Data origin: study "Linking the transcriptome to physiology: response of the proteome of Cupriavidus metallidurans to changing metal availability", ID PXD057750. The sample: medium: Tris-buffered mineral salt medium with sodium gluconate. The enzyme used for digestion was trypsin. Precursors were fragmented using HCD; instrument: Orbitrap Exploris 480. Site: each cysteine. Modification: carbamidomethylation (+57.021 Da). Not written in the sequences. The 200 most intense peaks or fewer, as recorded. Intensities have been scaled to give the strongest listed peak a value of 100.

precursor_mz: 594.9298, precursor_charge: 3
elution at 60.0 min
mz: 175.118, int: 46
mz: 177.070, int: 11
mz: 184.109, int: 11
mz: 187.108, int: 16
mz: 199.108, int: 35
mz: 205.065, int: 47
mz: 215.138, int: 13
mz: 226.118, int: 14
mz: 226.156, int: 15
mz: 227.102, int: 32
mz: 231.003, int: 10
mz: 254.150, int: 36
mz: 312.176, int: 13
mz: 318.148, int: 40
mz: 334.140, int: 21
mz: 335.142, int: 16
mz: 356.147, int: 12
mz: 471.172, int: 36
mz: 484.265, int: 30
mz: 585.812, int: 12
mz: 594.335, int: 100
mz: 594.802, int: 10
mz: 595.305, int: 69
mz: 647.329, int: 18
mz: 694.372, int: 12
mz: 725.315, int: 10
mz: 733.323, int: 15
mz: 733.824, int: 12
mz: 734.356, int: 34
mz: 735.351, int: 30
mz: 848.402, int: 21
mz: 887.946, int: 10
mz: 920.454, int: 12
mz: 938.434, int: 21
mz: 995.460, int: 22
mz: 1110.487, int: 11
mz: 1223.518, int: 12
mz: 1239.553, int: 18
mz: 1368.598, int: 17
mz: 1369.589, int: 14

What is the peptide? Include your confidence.
M[+15.9949]GLPEEDFNSYATHR
Match probability: 99%

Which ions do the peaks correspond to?
175.118: y1
177.070: a2
199.108: int PE-CO
205.065: b2
227.102: int PE
254.150: b3-CH4SO
312.176: y2
318.148: b3
356.147: int PEE
471.172: int PEED
484.265: y4
647.329: y5
733.323: y12(2+)
733.824: y12(2+) M+1
734.356: y6
848.402: y7
995.460: y8
1110.487: y9
1239.553: y10
1368.598: y11

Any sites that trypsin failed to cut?
No site was missed.

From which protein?
aconitate hydratase (acnA1, Q1LN08), residues 662 to 676.

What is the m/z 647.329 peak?
m/z: 647.329 | Ion: y5 | Description: the last 5 residues (YATHR), charge 1+